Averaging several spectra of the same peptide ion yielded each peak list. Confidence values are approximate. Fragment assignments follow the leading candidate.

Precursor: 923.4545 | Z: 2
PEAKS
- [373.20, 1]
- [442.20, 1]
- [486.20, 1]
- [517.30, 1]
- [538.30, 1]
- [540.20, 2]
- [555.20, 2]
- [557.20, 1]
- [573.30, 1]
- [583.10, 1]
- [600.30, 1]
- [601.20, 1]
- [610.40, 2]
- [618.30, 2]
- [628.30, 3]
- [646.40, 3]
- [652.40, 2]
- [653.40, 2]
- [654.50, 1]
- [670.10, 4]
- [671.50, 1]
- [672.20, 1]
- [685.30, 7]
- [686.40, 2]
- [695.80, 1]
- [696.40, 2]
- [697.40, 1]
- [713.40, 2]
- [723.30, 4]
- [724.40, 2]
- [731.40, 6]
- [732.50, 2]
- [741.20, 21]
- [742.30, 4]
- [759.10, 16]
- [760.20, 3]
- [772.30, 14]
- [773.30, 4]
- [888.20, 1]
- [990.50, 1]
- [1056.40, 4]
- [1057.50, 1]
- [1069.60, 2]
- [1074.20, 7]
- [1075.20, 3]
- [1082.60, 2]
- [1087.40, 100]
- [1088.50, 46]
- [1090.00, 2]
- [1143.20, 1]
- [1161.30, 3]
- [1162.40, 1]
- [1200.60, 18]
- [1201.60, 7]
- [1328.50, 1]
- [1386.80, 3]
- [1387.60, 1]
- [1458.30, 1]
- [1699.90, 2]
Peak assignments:
ion	m/z
y6+	685.30
y7+ +S	772.30
y10+ +PAF	1087.40
y11+ +L	1200.60
y12+ +W	1386.80
b7+	759.10
b10+ +PAF	1074.20
b11+ +S	1161.30
b6-H2O+	628.30
b7-H2O+	741.20
b10-H2O+	1056.40
a6+	618.30
a7+	731.40
y6+ isotope	686.40
b7-H2O+ isotope	742.30
b7+ isotope	760.20
y7+ isotope	773.30
b10-H2O+ isotope	1057.50
b10+ isotope	1075.20
y10+ isotope	1088.50
b11+ isotope	1162.40
y11+ isotope	1201.60
ID: GEDASWLPAFSPAELQK
Certainty: 0.99
Formula: C84H124N20O27
Calculated monoisotopic mass: 1844.8945 Da
Matched intensity: 82%
Source protein: Pyridoxine 4-dehydrogenase (pdxI, P25906)

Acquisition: The specimen is from Escherichia coli. Acquired with CID fragmentation. Low-resolution MS/MS; allow 0.5 m/z on fragment masses.